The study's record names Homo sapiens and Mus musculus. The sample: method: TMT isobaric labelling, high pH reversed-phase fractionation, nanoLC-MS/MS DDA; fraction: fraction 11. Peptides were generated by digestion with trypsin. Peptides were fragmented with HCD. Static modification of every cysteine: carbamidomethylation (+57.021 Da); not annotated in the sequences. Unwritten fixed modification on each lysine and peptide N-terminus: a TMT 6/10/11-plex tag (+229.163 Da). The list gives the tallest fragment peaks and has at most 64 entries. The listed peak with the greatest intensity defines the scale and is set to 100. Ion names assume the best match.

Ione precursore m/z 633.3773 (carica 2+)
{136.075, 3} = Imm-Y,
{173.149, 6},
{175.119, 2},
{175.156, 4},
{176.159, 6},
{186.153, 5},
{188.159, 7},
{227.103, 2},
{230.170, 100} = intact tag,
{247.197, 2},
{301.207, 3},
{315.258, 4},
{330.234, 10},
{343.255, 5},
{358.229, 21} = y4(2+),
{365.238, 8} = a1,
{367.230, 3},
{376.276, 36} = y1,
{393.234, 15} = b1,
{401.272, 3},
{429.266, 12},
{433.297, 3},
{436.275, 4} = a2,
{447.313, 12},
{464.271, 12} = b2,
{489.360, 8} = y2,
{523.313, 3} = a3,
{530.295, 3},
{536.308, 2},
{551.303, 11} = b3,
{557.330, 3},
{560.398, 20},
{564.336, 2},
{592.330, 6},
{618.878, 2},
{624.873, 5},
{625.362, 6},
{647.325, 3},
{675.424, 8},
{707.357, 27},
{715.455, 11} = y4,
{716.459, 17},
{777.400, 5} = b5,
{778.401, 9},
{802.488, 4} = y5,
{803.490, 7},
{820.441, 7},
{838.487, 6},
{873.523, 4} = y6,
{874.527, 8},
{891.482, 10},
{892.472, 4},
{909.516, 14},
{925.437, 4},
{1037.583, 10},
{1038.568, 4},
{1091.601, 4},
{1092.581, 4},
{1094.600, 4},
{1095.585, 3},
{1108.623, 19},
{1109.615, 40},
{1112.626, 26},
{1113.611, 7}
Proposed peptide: YASPEIK (prob. 95%)
Chemical formula: C53[13C]8H98N10[15N]2O16
Matched intensity: 39%
Cleavages seen: 5 of 6
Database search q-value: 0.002
Measured neutral mass: 1264.740 Da
Specificity: one end was not made by the enzyme
Order not shown by the fragments: P4-E5